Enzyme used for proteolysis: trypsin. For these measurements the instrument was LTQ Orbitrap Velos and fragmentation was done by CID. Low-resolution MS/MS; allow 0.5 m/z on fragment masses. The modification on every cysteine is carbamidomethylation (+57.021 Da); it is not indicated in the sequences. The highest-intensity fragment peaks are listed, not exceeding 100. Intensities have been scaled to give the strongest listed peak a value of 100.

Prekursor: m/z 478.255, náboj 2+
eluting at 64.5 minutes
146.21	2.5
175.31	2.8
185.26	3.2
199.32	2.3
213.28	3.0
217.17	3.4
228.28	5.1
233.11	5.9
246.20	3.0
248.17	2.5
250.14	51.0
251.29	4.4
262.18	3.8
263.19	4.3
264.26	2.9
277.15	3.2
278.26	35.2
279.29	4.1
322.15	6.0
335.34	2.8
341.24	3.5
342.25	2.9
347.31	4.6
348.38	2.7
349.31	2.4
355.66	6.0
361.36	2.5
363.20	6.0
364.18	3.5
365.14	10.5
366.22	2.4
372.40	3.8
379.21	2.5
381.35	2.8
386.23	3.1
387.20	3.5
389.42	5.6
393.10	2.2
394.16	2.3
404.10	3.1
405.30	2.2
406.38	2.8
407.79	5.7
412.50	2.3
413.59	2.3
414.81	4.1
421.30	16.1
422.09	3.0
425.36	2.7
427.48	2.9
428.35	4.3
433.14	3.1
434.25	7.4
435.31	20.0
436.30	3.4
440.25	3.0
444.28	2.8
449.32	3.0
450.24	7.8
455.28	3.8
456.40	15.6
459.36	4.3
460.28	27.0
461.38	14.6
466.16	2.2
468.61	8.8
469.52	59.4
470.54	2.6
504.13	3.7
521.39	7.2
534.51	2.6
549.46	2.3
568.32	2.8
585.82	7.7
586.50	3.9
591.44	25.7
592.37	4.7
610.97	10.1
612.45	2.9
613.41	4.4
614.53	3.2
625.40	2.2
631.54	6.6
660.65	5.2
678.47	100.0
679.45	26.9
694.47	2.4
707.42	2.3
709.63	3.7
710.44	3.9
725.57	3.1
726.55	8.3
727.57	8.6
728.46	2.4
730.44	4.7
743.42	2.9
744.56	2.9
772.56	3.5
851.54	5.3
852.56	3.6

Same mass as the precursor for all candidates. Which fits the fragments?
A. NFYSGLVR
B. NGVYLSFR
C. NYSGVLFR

NYSGVLFR, choice C. Tally of matched b and y ions: 8 for A, 5 for B and 11 for C.

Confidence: 0.99
Fragment annotation:
* 678.47 = y6
* 469.52 = precursor-H2O^2
* 250.14 = a2
* 278.26 = b2
* 679.45 = y6 M+1
* 591.44 = y5
* 435.31 = y3
* 421.30 = y7^2
* 365.14 = b3
* 521.39 = b5
* 592.37 = y5 M+1
* 436.30 = y3 M+1
* 175.31 = y1
* 366.22 = b3 M+1